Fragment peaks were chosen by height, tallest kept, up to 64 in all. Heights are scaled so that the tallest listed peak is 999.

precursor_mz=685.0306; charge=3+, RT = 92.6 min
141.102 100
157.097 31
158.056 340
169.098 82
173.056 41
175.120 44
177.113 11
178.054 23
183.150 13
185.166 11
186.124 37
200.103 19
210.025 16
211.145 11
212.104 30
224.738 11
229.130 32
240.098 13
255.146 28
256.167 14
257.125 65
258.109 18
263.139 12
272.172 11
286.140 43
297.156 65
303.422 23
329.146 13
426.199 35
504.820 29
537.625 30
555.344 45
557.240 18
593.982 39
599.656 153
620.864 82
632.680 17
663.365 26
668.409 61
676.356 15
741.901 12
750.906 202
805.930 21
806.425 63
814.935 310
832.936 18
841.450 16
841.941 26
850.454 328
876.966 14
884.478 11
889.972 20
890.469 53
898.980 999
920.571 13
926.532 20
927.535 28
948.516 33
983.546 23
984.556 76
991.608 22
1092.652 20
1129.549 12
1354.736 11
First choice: (+43.01)-NVPAQEMMTALRPVLSPR
Chance of being right: 0.90
PTMs: carbamylation on the N-terminus
Molecular formula: C87H149N27O26S2
Calculated mass: 2052.0609 Da
Mass error: +4.4 ppm
Matched intensity: 84%
Bond coverage: 11 of 17
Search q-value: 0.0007
Protein's organism: Candidatus Nitrospira
Neutral mass: 2052.070 Da
Order not shown by the fragments: E6-M7, A10-R12, P13-S16
Peak identities: 141.102 [internal PA-CO]; 158.056 [b1]; 169.098 [internal PA]; 175.120 [y1]; 200.103 [internal AQ]; 229.130 [a2]; 240.098 [b2-NH3]; 255.146 [y2-NH3]; 257.125 [b2]; 258.109 [internal QE]; 272.172 [y2]; 297.156 [internal PAQ]; 329.146 [internal AQE]; 426.199 [internal PAQE]; 504.820 [y9++]; 555.344 [y10++]; 557.240 [internal PAQEM]; 599.656 [y16+++]; 620.864 [y11++]; 632.680 [y17+++]; 668.409 [y6]; 741.901 [y13-H2O++]; 750.906 [y13++]; 805.930 [y14-H2O++]; 806.425 [y14-NH3++]; 814.935 [y14++]; 841.450 [y15-H2O++]; 841.941 [y15-NH3++]; 850.454 [y15++]; 889.972 [y16-H2O++]; 890.469 [y16-NH3++]; 898.980 [y16++]; 920.571 [y8-NH3]; 948.516 [y17++]; 991.608 [y9-NH3]; 1092.652 [y10-NH3]; 1354.736 [y12-NH3]

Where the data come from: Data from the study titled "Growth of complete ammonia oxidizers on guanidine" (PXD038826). Organism of origin: Candidatus Nitrospira inopinata. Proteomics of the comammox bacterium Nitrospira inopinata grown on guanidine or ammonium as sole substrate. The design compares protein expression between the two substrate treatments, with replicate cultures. Digestion protease: trypsin. Run on Q Exactive HF, fragmented with HCD.